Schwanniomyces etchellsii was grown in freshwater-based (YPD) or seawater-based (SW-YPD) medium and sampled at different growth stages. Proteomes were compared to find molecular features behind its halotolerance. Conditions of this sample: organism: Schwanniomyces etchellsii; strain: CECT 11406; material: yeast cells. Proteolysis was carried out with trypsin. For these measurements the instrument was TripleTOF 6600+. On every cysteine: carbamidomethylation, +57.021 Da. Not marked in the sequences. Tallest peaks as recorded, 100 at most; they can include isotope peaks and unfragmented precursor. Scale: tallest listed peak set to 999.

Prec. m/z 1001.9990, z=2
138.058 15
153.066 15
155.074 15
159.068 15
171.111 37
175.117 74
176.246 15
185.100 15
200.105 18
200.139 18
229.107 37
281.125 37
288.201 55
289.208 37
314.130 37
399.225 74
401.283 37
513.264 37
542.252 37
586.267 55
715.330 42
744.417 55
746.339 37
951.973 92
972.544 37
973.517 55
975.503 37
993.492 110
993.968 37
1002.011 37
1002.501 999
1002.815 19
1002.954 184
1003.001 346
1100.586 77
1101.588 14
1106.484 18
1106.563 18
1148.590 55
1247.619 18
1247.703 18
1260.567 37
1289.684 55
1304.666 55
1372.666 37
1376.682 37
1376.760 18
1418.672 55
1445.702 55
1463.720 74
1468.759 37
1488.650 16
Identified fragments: 175.117 y1 +R, 288.201 y2 +I, 401.283 y3 +I, 744.417 y6 +IDD, 972.544 y8 +EV, 1100.586 y9 +Q, 314.130 b3 +TPD, 715.330 b8, 1372.666 b14, 1445.702 y13-NH3, 171.111 a2, 993.492 p-NH3^2, 1101.588 y9 iso1
Plausible peptides:
  TPDLGGSSSTQEVIDDIIR [99%]
Mass error: -1.0 ppm | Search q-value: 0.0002 | Observed mass: 2001.983 Da | Order not shown by the fragments: T1-D3, L4-S8, S9-T10, E12-V13